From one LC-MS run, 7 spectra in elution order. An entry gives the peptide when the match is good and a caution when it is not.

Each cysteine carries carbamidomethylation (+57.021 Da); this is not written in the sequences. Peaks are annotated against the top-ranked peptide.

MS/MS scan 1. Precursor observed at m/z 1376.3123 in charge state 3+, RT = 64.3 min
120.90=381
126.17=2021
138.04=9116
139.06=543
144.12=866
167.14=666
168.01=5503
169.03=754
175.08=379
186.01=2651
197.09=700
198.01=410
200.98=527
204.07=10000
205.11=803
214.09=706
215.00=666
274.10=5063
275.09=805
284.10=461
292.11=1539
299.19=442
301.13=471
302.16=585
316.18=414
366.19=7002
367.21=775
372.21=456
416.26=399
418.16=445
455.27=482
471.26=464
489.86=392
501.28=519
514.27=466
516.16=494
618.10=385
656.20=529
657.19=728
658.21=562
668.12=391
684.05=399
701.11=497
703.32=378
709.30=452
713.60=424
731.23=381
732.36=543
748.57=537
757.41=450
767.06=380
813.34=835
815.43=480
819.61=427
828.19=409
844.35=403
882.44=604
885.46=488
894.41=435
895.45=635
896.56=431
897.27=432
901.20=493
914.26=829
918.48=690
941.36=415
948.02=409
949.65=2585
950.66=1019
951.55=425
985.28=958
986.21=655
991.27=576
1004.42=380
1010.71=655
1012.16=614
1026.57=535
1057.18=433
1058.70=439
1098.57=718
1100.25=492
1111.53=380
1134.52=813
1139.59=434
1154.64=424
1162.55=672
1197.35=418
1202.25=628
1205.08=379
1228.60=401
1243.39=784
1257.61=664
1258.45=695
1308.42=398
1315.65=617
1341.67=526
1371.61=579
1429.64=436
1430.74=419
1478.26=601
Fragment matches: {"y1 +R": 175.08, "y3 +QI": 416.26, "y7": 895.45, "y17++": 985.28, "y20++ +GQL": 1134.52, "y25++": 1371.61, "y28++ +GGV": 1478.26, "b7-NH3": 813.34, "b8-NH3": 914.26, "a3": 302.16, "y7 M+1": 896.56}
Peptide candidates:
* VTEANWETIQGGVIGSGCGQLAPYAHGDSLYFN[Deamidated]GCQIR: possible, 50%
* none of these: possible, 50%
Precursor neutral mass: 4125.915 Da

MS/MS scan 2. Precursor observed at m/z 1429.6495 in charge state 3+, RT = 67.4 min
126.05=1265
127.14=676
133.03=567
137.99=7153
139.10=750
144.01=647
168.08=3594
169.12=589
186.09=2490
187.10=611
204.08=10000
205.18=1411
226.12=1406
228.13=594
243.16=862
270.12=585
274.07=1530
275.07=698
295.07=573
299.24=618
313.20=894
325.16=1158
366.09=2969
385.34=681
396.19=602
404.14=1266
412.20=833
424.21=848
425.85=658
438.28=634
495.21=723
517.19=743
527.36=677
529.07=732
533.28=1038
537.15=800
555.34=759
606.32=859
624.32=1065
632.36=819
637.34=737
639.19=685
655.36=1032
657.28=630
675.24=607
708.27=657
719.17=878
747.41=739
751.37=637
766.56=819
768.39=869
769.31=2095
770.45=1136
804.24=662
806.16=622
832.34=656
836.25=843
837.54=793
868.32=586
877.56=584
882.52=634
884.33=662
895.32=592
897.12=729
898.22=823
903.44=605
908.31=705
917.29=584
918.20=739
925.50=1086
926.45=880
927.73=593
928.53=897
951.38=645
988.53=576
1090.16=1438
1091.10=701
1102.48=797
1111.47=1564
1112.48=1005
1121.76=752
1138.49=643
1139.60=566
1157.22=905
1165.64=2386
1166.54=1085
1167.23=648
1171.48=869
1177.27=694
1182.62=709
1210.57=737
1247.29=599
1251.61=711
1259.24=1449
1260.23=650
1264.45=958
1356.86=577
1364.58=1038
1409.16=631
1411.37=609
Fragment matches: {"y4": 533.28, "y5 +V": 632.36, "y6 +H": 769.31, "y7 +V": 868.32, "y8 +G": 925.50, "y9 +W": 1111.47, "y10 +V": 1210.57, "y20++": 1165.64, "y23++ +PDW": 1364.58, "b7": 719.17, "b8 +S": 806.16, "y6-H2O": 751.37, "b9-H2O": 917.29, "y6 M+1": 770.45, "y9 M+1": 1112.48}
Peptide candidates:
* AMCGGELSEPAGVVLSPDWPQSYSPGQDCVWGVHVQEEK at M+1: probable, 90%
Protein's organism: Homo sapiens
Precursor neutral mass: 4285.927 Da (M+1 peak)

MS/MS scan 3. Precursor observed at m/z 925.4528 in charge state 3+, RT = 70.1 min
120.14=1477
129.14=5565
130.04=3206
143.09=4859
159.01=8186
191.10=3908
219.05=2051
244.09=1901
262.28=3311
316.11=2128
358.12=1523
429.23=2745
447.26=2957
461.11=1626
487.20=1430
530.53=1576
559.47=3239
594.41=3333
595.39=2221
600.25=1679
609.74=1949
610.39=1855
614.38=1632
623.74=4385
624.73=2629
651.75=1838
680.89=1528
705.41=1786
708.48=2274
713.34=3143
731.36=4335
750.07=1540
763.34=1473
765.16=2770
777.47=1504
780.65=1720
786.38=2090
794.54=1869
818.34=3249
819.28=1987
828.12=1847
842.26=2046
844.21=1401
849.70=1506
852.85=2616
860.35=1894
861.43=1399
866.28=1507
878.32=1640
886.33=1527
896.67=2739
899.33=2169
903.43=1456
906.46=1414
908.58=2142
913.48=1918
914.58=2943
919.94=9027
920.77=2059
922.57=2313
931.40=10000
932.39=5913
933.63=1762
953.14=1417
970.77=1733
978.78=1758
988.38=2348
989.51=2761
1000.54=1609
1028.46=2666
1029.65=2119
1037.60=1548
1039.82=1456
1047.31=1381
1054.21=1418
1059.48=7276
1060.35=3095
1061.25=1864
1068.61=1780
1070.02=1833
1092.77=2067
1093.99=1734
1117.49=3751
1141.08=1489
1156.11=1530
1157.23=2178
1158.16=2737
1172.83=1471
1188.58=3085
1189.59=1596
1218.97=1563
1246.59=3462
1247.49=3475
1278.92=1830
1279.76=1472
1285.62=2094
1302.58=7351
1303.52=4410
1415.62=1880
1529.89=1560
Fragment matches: {"y2 +DK": 262.28, "y4 +GK": 447.26, "y5 +F": 594.41, "y6 +H": 731.36, "y7 +E": 860.35, "y8 +Q": 988.38, "y9 +A": 1059.48, "y10 +Q[Deamidated]": 1188.58, "y11 +N": 1302.58, "y11++": 651.75, "y12 +L": 1415.62, "y12++": 708.48, "y13++ +L": 765.16, "y15++ +WE": 922.57, "y22++": 1278.92, "b2 +SM": 219.05, "b5 +GGK": 461.11, "b7 +ED": 705.41, "b8 +L": 818.34, "b9 +I": 931.40, "b10 +W": 1117.49, "b10++": 559.47, "b11 +E": 1246.59, "b11++": 623.74, "y1-H2O": 129.14, "y2-H2O": 244.09, "y4-H2O": 429.23, "y6-H2O": 713.34, "a2": 191.10, "a9": 903.43, "b9-H2O or y15-H2O++": 913.48, "Imm-F": 120.14, "Imm-W": 159.01, "b8 M+1": 819.28, "b9 M+1": 932.39, "y9 M+1": 1060.35, "y10 M+1": 1189.59, "y11 M+1": 1303.52}
Peptide candidates:
* SMGGKEDLIWELLNQ[Deamidated]AQEHFGKDK: likely, 70%
* SMGGKEDLIWELLNQAQ[Deamidated]EHFGKDK: unlikely, 20%
* SMGGKEDLIWELLN[Deamidated]QAQEHFGKDK: unlikely, 5%
Protein's organism: Homo sapiens
Precursor neutral mass: 2773.337 Da

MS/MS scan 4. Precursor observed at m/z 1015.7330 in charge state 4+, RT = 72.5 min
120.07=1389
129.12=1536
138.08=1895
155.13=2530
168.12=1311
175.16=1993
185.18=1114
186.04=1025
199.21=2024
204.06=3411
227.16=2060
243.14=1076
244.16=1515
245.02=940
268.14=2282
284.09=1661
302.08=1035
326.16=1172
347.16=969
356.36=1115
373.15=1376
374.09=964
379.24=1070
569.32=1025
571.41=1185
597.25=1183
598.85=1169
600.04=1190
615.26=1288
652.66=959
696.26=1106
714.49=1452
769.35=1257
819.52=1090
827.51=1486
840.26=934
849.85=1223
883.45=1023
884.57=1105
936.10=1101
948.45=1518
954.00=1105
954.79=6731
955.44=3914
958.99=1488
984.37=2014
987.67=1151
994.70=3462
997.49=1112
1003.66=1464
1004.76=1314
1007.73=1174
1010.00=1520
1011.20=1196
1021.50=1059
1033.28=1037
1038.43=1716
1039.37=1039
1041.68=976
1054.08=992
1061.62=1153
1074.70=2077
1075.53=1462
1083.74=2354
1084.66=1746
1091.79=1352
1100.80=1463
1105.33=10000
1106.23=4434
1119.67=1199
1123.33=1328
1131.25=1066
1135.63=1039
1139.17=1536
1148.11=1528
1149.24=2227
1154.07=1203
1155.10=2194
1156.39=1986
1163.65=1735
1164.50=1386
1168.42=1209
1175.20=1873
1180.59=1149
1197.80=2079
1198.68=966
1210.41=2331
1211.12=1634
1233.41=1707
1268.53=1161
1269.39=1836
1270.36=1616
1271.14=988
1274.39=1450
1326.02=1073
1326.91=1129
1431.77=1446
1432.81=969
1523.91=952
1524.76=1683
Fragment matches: {"y1 +R": 175.16, "y3 +GD": 347.16, "y6 +FFQ": 769.35, "y9 +GVL": 1038.43, "y17++": 1003.66, "y18++ +C": 1083.74, "y19++ +E": 1148.11, "y20++ +V": 1197.80, "y21++ +A": 1233.41, "y22++ +A": 1268.53, "y23++ +D": 1326.02, "y25+++ +PL": 954.79, "y30+++": 1105.33, "b2 +LL": 227.16, "b3 +Q[Deamidated]": 356.36, "b9-NH3": 997.49, "b11-H2O": 1180.59, "a2": 199.21, "Imm-F": 120.07, "y9 M+1": 1039.37}
Peptide candidates:
* LLQ[Deamidated]DEFPGIPSPLDAAVECHRGECQAEGVLFFQGDR at M+1: probable, 90%
Protein's organism: Homo sapiens
Precursor neutral mass: 4058.903 Da (M+1 peak)

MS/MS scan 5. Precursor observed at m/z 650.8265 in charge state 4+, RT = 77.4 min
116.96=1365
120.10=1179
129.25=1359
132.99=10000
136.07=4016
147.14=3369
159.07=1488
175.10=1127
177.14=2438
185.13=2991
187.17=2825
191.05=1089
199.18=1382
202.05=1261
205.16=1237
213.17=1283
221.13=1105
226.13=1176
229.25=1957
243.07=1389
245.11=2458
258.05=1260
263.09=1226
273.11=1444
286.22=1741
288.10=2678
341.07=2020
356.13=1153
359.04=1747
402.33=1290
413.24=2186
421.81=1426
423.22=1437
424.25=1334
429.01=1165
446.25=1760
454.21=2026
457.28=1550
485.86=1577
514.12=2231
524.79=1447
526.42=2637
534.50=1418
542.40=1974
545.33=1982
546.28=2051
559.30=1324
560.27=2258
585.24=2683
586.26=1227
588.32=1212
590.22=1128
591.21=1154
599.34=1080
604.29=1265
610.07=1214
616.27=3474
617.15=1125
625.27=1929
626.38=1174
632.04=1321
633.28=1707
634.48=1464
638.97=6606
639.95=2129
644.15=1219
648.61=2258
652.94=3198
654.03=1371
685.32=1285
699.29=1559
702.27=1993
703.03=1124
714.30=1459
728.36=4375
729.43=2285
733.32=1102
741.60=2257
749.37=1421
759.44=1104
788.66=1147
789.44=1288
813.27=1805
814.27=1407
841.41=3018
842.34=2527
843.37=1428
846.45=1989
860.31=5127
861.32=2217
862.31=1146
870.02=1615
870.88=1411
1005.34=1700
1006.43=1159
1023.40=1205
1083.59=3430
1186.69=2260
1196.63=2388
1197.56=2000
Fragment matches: {"y1 +K": 147.14, "y4 +ALA": 402.33, "y12++": 625.27, "y14++ +TF": 749.37, "b3 +KTE": 359.04, "b5 +EA": 559.30, "b6 +G": 616.27, "b8 +DE": 860.31, "b15++": 789.44, "b7-NH3": 714.30, "a2 or y4++": 202.05, "Imm-F": 120.10, "Imm-Y": 136.07, "b6 M+1": 617.15, "b8 M+1": 861.32}
Peptide candidates:
* KTEEAGDEIETFGLGVTYEQALAK at M+1: confident, 99%
Protein's organism: Homo sapiens
Precursor neutral mass: 2599.277 Da (M+1 peak)

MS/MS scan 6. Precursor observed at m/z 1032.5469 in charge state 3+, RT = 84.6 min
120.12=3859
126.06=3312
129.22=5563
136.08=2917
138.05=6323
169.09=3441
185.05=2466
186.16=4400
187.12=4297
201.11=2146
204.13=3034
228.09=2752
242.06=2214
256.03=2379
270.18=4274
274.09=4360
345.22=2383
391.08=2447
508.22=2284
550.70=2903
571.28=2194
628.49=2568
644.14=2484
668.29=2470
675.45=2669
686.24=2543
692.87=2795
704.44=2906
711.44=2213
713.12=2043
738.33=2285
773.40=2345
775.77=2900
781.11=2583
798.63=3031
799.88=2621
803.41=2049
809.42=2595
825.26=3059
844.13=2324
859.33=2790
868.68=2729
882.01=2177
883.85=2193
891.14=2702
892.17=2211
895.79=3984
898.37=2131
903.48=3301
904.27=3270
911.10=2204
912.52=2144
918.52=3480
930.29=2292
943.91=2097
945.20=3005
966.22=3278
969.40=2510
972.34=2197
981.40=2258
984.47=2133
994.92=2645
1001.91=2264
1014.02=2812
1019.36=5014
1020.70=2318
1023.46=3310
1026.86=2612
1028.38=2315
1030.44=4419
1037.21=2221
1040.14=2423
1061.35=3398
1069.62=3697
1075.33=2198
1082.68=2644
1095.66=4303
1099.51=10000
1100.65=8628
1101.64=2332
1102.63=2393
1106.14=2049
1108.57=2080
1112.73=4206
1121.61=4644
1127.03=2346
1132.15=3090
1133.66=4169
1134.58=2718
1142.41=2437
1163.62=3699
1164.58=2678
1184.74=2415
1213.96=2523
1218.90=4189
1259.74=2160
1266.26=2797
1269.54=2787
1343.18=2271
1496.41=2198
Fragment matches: no assignments
Peptide candidates: not identified
Precursor neutral mass: 3094.619 Da

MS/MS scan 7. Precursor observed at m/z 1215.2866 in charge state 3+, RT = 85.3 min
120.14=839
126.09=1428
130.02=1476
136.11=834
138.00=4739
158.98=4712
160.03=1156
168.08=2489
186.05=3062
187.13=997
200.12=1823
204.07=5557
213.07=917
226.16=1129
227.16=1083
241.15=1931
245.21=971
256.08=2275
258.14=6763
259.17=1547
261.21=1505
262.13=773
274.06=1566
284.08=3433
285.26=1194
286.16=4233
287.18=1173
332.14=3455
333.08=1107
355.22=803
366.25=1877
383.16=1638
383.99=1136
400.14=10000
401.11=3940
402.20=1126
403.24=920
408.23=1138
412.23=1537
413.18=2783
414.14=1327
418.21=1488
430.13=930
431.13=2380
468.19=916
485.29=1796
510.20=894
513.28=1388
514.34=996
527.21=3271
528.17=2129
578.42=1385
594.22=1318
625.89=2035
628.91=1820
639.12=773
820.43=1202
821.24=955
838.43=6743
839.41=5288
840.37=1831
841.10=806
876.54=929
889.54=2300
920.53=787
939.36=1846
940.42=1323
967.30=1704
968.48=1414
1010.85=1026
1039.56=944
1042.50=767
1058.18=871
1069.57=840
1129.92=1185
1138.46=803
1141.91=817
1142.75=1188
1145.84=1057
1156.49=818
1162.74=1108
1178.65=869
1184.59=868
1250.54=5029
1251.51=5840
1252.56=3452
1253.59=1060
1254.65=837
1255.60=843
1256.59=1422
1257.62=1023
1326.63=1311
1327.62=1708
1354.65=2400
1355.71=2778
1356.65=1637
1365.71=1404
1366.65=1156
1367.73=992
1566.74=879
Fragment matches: {"y2 +GK": 204.07, "y3 +G": 261.21, "y4 +A": 332.14, "y5 +V": 431.13, "y6 +Y": 594.22, "y8 +PF": 838.43, "y9 +E": 967.30, "y11 +PW": 1250.54, "y11++": 625.89, "y12 +D": 1365.71, "y18++": 1069.57, "b2 +WV": 286.16, "b3 +N": 400.14, "b4 +L": 513.28, "y1-NH3": 130.02, "y2-H2O": 186.05, "y5-H2O": 413.18, "y8-H2O": 820.43, "b3-NH3": 383.16, "a2": 258.14, "a4": 485.29, "Imm-F": 120.14, "Imm-Y": 136.11, "Imm-W": 158.98, "y12 M+1": 1366.65}
Peptide candidates:
* WVNLPEESLLRPAYVVPWQDPWEPFYVAGGK at M+1: probable, 85%
* none of these: unlikely, 15%
Protein's organism: Homo sapiens
Precursor neutral mass: 3642.838 Da (M+1 peak)

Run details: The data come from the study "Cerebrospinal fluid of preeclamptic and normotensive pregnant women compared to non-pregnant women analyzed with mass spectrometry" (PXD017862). This sample is of Homo sapiens origin. Conditions of this sample: material: cerebrospinal fluid. The digest was prepared with trypsin. Instrument used: Orbitrap Fusion Lumos. Fragmentation used: HCD. MS2 resolution: low (0.5 m/z tolerance).